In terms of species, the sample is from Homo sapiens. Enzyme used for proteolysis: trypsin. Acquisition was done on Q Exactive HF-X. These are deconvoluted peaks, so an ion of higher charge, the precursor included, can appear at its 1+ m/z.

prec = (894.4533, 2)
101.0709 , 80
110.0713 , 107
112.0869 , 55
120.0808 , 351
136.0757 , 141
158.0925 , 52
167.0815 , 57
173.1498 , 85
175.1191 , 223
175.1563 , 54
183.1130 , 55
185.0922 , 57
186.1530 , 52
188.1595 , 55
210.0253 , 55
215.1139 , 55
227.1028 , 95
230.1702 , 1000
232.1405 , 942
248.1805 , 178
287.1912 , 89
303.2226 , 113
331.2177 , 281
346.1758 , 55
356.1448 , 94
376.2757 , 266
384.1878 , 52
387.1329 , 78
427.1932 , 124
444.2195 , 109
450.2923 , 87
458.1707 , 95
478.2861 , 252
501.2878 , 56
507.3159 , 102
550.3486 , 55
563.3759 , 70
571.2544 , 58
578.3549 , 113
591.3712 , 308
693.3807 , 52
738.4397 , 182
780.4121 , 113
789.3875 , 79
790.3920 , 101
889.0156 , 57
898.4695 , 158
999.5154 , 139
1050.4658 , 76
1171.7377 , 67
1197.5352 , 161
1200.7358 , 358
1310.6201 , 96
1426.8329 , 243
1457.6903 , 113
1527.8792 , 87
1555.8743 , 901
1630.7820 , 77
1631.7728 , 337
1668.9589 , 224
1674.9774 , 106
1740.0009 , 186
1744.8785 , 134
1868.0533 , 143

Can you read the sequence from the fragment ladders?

The 2+ precursor ion, m/z 894.4533, has neutral mass 1786.892 Da.

With water plus a proton (19.018) as the starting point, the y ladder from the C-terminus reads:
y1 175.1191: +156.1013 = R
y2 232.1405: +57.0214 = G
y4 444.2195: +212.0790 = possibly D + P (order not shown)
y(n) 789.3875: +345.1680 = an unassigned stretch
y(n) 1050.4658: +261.0783 = possibly C(+57.02) + T, or M(+15.99) + N (order not shown)
y(n) 1197.5352: +147.0694 = F
y(n) 1310.6201: +113.0849 = L/I
y(n) 1457.6903: +147.0702 = F
Delta mass, final y ion to intact peptide (MH+): 330.21 = T with the terminal +229.16

We read the b series from the N-terminus, starting from a proton (1.007):
b1 331.2177: +330.2104 = T with the terminal +229.16
b2 478.2861: +147.0684 = F
b3 591.3712: +113.0851 = L/I
b4 738.4397: +147.0685 = F
b5 898.4695: +160.0298 = C(+57.02)
b6 999.5154: +101.0459 = T

Combined: (tmt)-TFLFC(cam)T[gap 345.1680][gap 212.0790]GR. These steps give only the mass of each gap. L stands for leucine or isoleucine, which have the same mass.

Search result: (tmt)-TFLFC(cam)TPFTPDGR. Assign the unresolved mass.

345.1680 = PFT (calculated 345.169)
212.0790 = PD (calculated 212.080)
The whole peptide comes to 1786.892 Da, against 1786.892 measured.

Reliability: confident
Annotated peaks: 112.0869 imm. R-NH3; 120.0808 imm. F; 158.0925 y1-NH3; 175.1191 y1; 215.1139 y2-NH3; 230.1702 intact tag; 232.1405 y2; 303.2226 a1; 331.2177 b1; 346.1758 int(TPF); 427.1932 y4-NH3; 444.2195 y4; 450.2923 a2; 478.2861 b2; 563.3759 a3; 591.3712 b3; 738.4397 b4; 789.3875 y7; 898.4695 b5; 999.5154 b6; 1050.4658 y9; 1197.5352 y10; 1310.6201 y11; 1457.6903 y12